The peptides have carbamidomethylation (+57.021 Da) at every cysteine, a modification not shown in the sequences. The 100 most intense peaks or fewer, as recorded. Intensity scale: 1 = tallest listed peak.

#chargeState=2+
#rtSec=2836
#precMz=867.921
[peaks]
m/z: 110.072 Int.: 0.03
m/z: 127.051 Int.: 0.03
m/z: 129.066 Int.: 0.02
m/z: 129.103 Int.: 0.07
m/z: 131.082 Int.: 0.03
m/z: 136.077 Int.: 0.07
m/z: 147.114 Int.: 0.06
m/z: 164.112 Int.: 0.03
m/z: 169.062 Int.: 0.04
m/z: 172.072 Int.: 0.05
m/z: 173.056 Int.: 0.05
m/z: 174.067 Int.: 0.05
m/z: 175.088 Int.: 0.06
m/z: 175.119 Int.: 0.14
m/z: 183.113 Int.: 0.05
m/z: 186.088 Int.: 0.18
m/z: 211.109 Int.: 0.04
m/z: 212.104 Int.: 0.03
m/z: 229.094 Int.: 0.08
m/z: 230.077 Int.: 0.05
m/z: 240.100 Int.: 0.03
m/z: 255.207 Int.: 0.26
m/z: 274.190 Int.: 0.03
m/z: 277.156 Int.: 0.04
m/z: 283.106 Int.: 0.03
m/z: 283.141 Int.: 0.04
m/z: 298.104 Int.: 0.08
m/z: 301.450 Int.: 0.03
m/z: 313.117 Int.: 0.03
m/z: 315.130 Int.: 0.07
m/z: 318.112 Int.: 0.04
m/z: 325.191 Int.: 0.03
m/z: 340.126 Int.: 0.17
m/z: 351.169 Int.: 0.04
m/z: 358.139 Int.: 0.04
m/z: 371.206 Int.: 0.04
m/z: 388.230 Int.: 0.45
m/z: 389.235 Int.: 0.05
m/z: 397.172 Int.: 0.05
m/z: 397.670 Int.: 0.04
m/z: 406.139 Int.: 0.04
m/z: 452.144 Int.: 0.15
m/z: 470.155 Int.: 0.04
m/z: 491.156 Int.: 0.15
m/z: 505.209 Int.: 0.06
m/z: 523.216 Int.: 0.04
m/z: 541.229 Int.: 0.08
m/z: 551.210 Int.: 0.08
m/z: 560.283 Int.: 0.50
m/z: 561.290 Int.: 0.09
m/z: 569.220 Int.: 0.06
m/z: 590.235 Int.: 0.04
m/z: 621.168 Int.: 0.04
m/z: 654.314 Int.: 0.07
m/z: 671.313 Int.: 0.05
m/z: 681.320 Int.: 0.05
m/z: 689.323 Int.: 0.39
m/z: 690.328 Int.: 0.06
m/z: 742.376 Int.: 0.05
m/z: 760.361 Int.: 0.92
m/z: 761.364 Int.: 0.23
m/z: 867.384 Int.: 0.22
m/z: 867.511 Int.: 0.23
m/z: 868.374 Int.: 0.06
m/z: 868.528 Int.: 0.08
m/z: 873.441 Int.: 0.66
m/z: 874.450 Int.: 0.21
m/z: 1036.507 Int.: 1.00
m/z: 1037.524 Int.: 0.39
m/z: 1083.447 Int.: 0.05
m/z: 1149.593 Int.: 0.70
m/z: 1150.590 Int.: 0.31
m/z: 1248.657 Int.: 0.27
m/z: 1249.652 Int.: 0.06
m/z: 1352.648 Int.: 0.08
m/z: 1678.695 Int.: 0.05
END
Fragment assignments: y(1) +R (175.119) | y(2) +V (274.190) | y(3) +N (388.230) | y(5) +GD (560.283) | y(6) +E (689.323) | y(7) +A (760.361) | y(8) +L (873.441) | y(9) +Y (1036.507) | y(10) +L (1149.593) | y(11) +V (1248.657) | b(2) +GD (173.056) | b(3) +G (230.077) | b(4) +Q (358.139) | y(3)-NH3 (371.206) | y(6)-H2O (671.313) | b(4)-H2O (340.126) | b(5)-NH3 (470.155) | b(6)-NH3 (569.220) | b(7)-H2O (681.320) | int. GQ (186.088) | int. LY (277.156) | int. GQE (315.130) | immonium Y (136.077) | y(3) isotope (389.235) | y(5) isotope (561.290) | y(6) isotope (690.328) | y(7) isotope (761.364) | y(8) isotope (874.450) | y(10) isotope (1150.590) | y(11) isotope (1249.652)
First choice: GDGQEVLYLAEGDNVR (99%)
Theoretical neutral mass: 1733.8220 Da; Explained intensity: 68%; Source protein: V-set and immunoglobulin domain-containing protein 8 (VSIG8, P0DPA2); Protein positions: 26-41; Species: Homo sapiens; Measured neutral mass: 1733.827 Da; Order not shown by the fragments: G1-D2, G12-D13

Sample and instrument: Sample organism: Homo sapiens. The spectra were recorded with HCD fragmentation.